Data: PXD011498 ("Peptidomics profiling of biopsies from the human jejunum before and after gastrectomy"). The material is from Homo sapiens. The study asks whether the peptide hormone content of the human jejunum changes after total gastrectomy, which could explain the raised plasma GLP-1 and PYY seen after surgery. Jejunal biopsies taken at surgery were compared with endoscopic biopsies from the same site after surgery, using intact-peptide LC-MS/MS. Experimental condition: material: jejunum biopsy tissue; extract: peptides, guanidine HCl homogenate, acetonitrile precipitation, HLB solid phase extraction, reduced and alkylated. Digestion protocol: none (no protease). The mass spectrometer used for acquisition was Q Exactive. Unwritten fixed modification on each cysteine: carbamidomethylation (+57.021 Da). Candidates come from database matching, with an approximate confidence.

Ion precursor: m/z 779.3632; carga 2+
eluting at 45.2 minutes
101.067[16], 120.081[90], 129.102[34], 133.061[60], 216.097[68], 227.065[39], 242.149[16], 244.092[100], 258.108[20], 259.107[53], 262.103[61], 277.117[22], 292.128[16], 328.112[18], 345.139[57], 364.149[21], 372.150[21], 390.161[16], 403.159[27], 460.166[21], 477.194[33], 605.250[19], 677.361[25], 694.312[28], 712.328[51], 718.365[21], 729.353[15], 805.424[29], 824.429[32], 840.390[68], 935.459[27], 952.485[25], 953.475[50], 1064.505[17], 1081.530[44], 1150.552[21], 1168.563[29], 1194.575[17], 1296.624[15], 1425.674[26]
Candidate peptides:
- [+42.0106]-SFSGKYQLQSQEN (0.99)
Mods: acetylation on the N-terminus
Calculated monoisotopic mass: 1556.7107 Da
Precursor mass error: +0.7 ppm
Bonds covered: 9 of 12
Protein: Fatty acid-binding protein, liver (FABP1, P07148)
Residues: 2-14
Residues whose order the peaks leave open: S1-F2, G4-Y6
Peak assignments: 133.061 [y1], 262.103 [y2], 390.161 [y3], 477.194 [y4], 605.250 [y5], 1194.575 [y10], 277.117 [b2], 364.149 [b3], 712.328 [b6], 840.390 [b7], 953.475 [b8], 1081.530 [b9], 1168.563 [b10], 1296.624 [b11], 1425.674 [b12], 244.092 [y2-H2O], 372.150 [y3-H2O], 460.166 [y4-NH3], 259.107 [b2-H2O], 403.159 [b4-H2O], 694.312 [b6-H2O], 935.459 [b8-H2O], 1064.505 [b9-NH3], 1150.552 [b10-H2O], 216.097 [internal QS], 242.149 [internal QL], 258.108 [internal QE], 292.128 [internal YQ], 345.139 [internal SQE], 120.081 [imm F]